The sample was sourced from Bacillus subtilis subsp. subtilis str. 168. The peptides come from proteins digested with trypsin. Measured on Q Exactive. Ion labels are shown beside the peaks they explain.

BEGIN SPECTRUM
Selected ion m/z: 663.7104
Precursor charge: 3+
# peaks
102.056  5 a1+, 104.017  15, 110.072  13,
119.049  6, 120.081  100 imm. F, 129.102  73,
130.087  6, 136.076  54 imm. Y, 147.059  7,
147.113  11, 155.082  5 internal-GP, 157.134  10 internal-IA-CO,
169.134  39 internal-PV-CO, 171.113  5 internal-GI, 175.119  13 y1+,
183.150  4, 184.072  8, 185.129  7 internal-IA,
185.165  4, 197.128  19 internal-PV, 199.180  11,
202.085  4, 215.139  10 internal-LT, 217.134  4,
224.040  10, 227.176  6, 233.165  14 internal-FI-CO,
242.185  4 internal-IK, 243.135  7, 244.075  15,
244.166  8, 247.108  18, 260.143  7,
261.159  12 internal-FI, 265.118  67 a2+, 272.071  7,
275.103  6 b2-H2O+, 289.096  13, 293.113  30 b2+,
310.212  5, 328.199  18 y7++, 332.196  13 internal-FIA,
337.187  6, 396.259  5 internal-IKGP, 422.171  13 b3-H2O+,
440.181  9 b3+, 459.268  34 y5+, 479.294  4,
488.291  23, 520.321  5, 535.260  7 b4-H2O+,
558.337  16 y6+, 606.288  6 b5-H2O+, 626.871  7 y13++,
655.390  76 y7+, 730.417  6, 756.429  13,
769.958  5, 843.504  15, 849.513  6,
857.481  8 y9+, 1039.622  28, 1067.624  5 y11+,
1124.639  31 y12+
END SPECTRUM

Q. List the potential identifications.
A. EYFIAIKGPLTTPVGGGIR [very high]

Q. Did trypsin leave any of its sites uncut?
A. 1 missed, following K7.

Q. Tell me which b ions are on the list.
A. b2 and b3.